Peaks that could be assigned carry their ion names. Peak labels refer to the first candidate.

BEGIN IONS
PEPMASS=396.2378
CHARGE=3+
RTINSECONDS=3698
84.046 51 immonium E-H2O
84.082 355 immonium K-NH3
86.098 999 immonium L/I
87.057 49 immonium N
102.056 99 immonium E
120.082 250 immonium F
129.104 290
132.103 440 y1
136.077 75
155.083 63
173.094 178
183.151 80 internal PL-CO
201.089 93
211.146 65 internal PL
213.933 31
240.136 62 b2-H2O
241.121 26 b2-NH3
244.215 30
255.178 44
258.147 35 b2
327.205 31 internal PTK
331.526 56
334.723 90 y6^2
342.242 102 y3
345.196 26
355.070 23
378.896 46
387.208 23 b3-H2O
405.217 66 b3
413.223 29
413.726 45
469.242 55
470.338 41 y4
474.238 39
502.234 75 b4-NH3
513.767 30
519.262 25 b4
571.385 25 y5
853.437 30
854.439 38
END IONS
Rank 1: KEFNPTKPLL
Chance of being right: 99%
Elemental formula: C56H91N13O15
Mass error: +13.3 ppm
Share of listed intensity explained: 71%
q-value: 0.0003
From protein: Ataxin-2-like protein (ATXN2L, Q8WWM7)
Organism: Homo sapiens
Stretches of unproven order: K1-E2, P8-L9

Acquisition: Species: Homo sapiens. Conditions of this sample: strain: HAP1; material: cultured cells; extract: HLA class I immunopeptides (W6/32 immunoprecipitation). Digestion enzyme: none used. Mass spectrometer: Q Exactive HF. Fragmentation method: HCD.